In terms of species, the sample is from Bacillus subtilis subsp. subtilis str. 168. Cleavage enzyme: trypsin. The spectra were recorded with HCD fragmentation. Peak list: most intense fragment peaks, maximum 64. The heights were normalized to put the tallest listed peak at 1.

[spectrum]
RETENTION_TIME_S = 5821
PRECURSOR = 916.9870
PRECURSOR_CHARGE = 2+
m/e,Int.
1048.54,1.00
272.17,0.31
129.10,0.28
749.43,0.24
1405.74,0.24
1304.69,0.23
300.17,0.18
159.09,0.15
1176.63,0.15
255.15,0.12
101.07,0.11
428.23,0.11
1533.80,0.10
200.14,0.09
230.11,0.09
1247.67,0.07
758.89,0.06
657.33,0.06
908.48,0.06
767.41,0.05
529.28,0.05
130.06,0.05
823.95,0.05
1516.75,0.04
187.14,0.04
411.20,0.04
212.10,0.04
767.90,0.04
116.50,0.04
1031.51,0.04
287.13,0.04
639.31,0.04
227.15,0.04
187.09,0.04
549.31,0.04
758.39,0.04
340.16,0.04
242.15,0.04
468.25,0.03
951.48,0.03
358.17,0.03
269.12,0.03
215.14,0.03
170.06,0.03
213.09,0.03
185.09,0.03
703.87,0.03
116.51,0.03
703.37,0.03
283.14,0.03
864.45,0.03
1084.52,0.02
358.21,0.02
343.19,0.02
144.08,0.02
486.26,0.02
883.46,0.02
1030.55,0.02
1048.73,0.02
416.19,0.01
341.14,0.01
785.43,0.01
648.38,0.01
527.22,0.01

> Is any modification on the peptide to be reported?
No, nothing to report.

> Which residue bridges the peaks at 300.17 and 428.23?
Gap of 128.06 observed, consistent with residue mass 128.06 for glutamine (Q).

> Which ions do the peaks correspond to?
101.07: Q immonium | 159.09: W immonium | 185.09: int. PS | 212.10: int. QT-H2O | 230.11: int. QT | 242.15: int. LQ | 269.12: int. QTG-H2O | 272.17: a2 | 287.13: int. QTG | 300.17: b2 | 343.19: int. LQT | 358.17: int. QTGA | 358.21: int. TGAK | 411.20: b3-NH3 | 428.23: b3 | 529.28: b4 | 549.31: y4 | 639.31: b6-H2O | 648.38: y5 | 657.33: b6 | 703.37: y13 2+ | 703.87: y13 2+ M+1 | 749.43: y6 | 758.39: y14-H2O 2+ | 758.89: y14-NH3 2+ | 767.41: y14 2+ | 785.43: b7 | 823.95: y15 2+ | 864.45: y7 | 908.48: parent-NH3 2+ | 951.48: y8 | 1031.51: y9-NH3 | 1048.54: y9 | 1084.52: b10 | 1176.63: y10 | 1247.67: y11 | 1304.69: y12 | 1405.74: y13 | 1516.75: y14-NH3 | 1533.80: y14

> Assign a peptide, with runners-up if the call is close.
WLQTGAKPSDTVRNLF [0.99]

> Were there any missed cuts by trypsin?
1, located after R13.

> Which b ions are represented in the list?
b2, b3, b4, b6, b7 and b10.

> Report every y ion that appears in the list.
y4, y5, y6, y7, y8, y9, y10, y11, y12, y13, y14 and y15.